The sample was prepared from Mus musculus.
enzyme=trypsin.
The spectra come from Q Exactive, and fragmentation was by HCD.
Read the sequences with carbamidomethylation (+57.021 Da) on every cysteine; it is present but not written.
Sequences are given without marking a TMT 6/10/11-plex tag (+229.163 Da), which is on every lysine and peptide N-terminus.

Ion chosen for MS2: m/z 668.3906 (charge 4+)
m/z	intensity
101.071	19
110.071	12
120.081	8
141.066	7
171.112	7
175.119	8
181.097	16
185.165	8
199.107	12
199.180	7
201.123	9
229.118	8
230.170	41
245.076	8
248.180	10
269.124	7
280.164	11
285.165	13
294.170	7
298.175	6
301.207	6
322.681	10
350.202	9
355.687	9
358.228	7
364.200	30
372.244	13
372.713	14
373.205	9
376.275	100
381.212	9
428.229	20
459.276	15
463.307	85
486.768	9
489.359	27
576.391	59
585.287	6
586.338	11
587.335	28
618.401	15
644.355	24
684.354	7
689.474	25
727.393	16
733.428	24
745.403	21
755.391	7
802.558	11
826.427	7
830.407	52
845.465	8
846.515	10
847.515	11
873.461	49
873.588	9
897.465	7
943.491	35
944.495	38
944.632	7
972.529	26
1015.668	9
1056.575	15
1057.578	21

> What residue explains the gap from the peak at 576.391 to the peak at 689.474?
Gap of 113.083 observed, consistent with residue mass 113.084 for leucine or isoleucine (L/I).

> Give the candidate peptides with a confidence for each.
AASQGTQVPTVTEGVAAALLLSK
Confidence in the match: 99%
Alternative assignments: none found

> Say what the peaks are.
101.071 (imm. Q), 171.112 (internal VA), 181.097 (internal PT-H2O), 199.107 (internal PT), 201.123 (internal TV), 230.170 (cleaved tag), 280.164 (internal VPT-H2O), 298.175 (internal VPT), 301.207 (b1), 372.244 (b2), 376.275 (y1), 459.276 (b3), 463.307 (y2), 576.391 (y3), 585.287 (internal PTVTEG), 587.335 (b4), 644.355 (b5), 689.474 (y4), 727.393 (b6-H2O), 745.403 (b6), 802.558 (y5), 845.465 (a7), 873.461 (b7), 873.588 (y6), 944.632 (y7), 972.529 (b8), 1015.668 (y8)

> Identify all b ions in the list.
b1, b2, b3, b4, b5, b6, b7 and b8.

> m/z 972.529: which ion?
The peak at m/z 972.529 is the ion b8, which here means the first 8 residues (AASQGTQV), charge 1+.

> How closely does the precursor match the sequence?
m/z calculated: 668.3915. Resulting error: -1.4 ppm.